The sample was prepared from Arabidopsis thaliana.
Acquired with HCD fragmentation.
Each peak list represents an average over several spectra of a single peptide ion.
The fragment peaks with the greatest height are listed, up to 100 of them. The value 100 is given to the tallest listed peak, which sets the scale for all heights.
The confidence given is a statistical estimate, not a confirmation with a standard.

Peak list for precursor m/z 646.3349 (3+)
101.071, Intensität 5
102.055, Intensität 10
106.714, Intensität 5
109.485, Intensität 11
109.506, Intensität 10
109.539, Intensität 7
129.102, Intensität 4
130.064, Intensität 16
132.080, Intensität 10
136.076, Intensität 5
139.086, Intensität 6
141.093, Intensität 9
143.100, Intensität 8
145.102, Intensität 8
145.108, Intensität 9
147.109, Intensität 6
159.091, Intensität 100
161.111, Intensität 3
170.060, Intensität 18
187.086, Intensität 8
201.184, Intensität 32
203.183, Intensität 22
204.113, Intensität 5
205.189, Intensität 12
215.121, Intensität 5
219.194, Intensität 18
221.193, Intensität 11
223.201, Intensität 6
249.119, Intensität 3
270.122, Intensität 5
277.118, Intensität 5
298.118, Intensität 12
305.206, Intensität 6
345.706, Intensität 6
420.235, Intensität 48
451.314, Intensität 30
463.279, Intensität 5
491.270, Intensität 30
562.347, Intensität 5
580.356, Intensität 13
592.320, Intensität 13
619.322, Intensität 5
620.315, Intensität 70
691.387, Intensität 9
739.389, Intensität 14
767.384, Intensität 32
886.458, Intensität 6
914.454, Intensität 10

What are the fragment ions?
y1 at 451.314, y2 at 580.356, b1 at 420.235, b2 at 491.270, b3 at 620.315, b4 at 767.384, b5 at 914.454, y2-H2O at 562.347, y3-NH3 at 691.387, y3-H2O++ at 345.706, a2 at 463.279, a3 at 592.320, a4 at 739.389, a5 at 886.458, int EF-CO at 249.119, int EF at 277.118, imm. Q at 101.071, imm. E at 102.055, imm. W at 159.091, intact tag at 305.206

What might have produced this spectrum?
(itraq8)-DAEFFEWQEK(itraq8) (0.99)

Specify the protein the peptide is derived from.
3-dehydroquinate synthase, chloroplastic (DHQS, Q8VYV7), residues 272 to 281.